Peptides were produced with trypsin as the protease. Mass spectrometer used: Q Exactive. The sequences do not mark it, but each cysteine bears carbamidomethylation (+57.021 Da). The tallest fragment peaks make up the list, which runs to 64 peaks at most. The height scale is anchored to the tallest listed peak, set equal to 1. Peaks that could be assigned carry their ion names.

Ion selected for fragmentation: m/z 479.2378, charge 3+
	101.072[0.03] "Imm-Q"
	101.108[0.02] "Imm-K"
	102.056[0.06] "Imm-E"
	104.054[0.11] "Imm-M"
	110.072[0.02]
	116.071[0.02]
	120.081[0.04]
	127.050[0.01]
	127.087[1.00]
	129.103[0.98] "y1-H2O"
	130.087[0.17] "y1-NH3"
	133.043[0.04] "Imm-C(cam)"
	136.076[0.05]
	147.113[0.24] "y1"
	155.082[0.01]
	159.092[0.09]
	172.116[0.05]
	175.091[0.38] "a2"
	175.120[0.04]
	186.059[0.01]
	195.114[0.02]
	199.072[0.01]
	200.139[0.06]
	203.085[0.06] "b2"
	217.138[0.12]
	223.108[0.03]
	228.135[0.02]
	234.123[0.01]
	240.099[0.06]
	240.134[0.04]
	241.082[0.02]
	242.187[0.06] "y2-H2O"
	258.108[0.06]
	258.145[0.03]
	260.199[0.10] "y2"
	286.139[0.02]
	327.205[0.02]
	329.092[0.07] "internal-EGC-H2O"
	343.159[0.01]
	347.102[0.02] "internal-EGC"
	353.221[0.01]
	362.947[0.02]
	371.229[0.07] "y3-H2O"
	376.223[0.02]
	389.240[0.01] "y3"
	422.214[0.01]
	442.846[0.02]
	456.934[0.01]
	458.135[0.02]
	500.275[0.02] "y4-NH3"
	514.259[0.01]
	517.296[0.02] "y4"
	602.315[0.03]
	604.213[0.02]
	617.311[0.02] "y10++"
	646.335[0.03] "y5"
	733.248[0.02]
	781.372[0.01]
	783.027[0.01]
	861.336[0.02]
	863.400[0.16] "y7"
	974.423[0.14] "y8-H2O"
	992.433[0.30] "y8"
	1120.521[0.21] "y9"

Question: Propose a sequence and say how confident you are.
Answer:
- AMIKEGCEQEIK - secure